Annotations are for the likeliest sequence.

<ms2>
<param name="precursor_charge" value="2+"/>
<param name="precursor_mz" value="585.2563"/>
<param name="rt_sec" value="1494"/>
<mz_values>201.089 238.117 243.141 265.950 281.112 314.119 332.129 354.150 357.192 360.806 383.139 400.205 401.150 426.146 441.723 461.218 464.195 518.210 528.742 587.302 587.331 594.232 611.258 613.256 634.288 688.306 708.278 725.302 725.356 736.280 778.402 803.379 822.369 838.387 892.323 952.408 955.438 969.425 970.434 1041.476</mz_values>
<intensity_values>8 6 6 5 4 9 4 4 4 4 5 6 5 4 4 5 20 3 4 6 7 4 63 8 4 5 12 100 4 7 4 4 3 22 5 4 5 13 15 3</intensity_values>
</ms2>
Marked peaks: 725.302 -> y5, 611.258 -> y4, 838.387 -> y6, 464.195 -> y3, 970.434 -> y7 M+1, 969.425 -> y7, 708.278 -> y5-NH3, 314.119 -> b3-H2O, 201.089 -> b2, 688.306 -> b6-H2O, 332.129 -> b3, 354.150 -> y5-H2O++, 594.232 -> y4-NH3, 952.408 -> y7-NH3
First choice: EAMLNFC(+57.02)ER
P(correct): 99%
Calculated monoisotopic mass: 1168.5005 Da
Precursor mass error: -2.1 ppm
Share of listed intensity explained: 69%
Bonds covered: 5 of 8
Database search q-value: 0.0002
Protein match: Leiomodin 1 (LMOD1, A0AC11E3Q3)
Location: 66-74
Measured neutral mass: 1168.498 Da
Order taken from the database: E1-A2, C7-R9

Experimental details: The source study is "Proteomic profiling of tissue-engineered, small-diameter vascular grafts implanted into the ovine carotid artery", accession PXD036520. In terms of species, the sample is from Ovis aries. The digesting enzyme was trypsin. Instrument = timsTOF Pro.